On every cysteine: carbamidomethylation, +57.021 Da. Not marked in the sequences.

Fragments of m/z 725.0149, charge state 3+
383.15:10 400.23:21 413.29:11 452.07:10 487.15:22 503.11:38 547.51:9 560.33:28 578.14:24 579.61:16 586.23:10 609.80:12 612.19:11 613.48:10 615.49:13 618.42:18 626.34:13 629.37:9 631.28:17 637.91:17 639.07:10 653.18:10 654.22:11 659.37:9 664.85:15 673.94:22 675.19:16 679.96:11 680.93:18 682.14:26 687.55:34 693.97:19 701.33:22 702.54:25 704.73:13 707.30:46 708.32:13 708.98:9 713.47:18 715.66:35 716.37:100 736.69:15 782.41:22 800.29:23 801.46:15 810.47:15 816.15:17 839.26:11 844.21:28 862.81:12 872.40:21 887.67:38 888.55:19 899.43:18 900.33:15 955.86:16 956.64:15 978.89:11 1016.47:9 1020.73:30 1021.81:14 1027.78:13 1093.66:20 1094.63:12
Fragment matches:
m/z 400.23: y3 +HED
m/z 487.15: y4 +S
m/z 586.23: y5 +V
m/z 701.33: y6 +D
m/z 800.29: y7 +V
m/z 899.43: y8 +V
m/z 679.96: y12++
m/z 687.55: b12++
m/z 844.21: b15++ +VDV
m/z 887.67: b16++ +S
m/z 1020.73: b18++ +HE
m/z 801.46: y7 isotope
Leading candidate: MISRTPEVTCVVVDVSHED
Conf.: 0.99
Mods: only the fixed ones
Calculated mass: 2172.0191 Da
Error: +1.7 ppm
Intensity explained: 22%
Bonds covered: 8 of 18
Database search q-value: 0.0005
Observed mass: 2172.023 Da

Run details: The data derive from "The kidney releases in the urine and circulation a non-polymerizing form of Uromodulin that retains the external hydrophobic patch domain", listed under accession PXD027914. Derived from Homo sapiens. The proteins underwent chymotrypsin digestion. The peptide ions were fragmented by CID. Fragments were measured at unit resolution, so match them within 0.5 m/z.